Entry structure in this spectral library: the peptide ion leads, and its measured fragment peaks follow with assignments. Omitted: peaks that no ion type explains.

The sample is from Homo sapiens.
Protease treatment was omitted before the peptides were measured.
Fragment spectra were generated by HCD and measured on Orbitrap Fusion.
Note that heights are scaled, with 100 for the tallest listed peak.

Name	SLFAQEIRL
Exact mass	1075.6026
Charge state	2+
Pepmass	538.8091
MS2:
84.045 = 9 "imm(E-H2O)"
86.097 = 82 "imm(L/I)"
101.071 = 9 "imm(Q)"
102.055 = 4 "imm(E)"
112.088 = 4 "imm(R-NH3)"
120.081 = 100 "imm(F)"
132.103 = 9 "y1"
173.130 = 72 "a2"
201.125 = 29 "b2"
271.178 = 6 "y2-NH3"
288.205 = 15 "y2"
329.148 = 4 "internal-AQE"
347.174 = 3 "internal-FAQ"
348.194 = 11 "b3"
401.290 = 12 "y3"
419.232 = 4 "b4"
438.754 = 24 "y7 2+"
473.265 = 11 "b8 2+"
530.334 = 14 "y4"
658.394 = 28 "y5"
729.431 = 51 "y6"
789.420 = 4 "b7"
876.500 = 60 "y7"
Posterior probability: 99%

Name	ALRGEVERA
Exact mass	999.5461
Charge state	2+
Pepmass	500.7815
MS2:
84.044 = 6 "imm(E-H2O)"
86.096 = 78 "imm(L/I)"
102.055 = 11 "imm(E)"
112.087 = 13 "imm(R-NH3)"
157.133 = 40 "a2"
185.128 = 12 "b2"
229.129 = 8 "y2-NH3"
246.156 = 13 "y2"
341.229 = 7 "b3"
400.207 = 5 "y7-NH3 2+"
408.719 = 5 "y7 2+"
447.743 = 4 "b8-NH3 2+"
456.256 = 10 "b8 2+"
456.752 = 8 "y8-NH3 2+"
465.262 = 100 "y8 2+"
474.267 = 10 "y4"
510.266 = 4 "b5-NH3"
527.294 = 29 "b5"
598.368 = 9 "a6"
603.309 = 3 "y5"
626.363 = 12 "b6"
660.331 = 31 "y6"
727.409 = 11 "a7"
755.406 = 20 "b7"
799.405 = 22 "y7-NH3"
Posterior probability: 99%

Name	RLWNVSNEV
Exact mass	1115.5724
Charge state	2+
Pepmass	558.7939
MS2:
84.044 = 44 "imm(E-H2O)"
86.096 = 100 "imm(L/I)"
87.055 = 25 "imm(N)"
102.055 = 48 "imm(E)"
112.087 = 6 "imm(R-NH3)"
118.086 = 29 "y1"
159.092 = 7 "imm(W)"
229.119 = 33 "y2-H2O"
247.129 = 12 "y2"
253.167 = 6 "b2-NH3"
270.193 = 12 "b2"
331.126 = 15 "internal-SNE"
361.173 = 8 "y3"
428.278 = 5 "a3"
430.195 = 5 "y4-H2O"
431.179 = 7 "y4-NH3"
448.205 = 14 "y4"
456.272 = 16 "b3"
491.744 = 9 "b8-NH3 2+"
500.255 = 58 "b8 2+"
542.321 = 10 "a4"
549.788 = 12 "p-H2O 2+"
553.289 = 10 "b4-NH3"
570.316 = 70 "b4"
641.389 = 45 "a5"
669.384 = 80 "b5"
728.419 = 9 "a6"
738.399 = 13 "b6-H2O"
756.416 = 37 "b6"
842.464 = 11 "a7"
870.458 = 54 "b7"
971.509 = 12 "a8"
999.501 = 31 "b8"
1000.502 = 36 "b8 iso1"
Posterior probability: 99%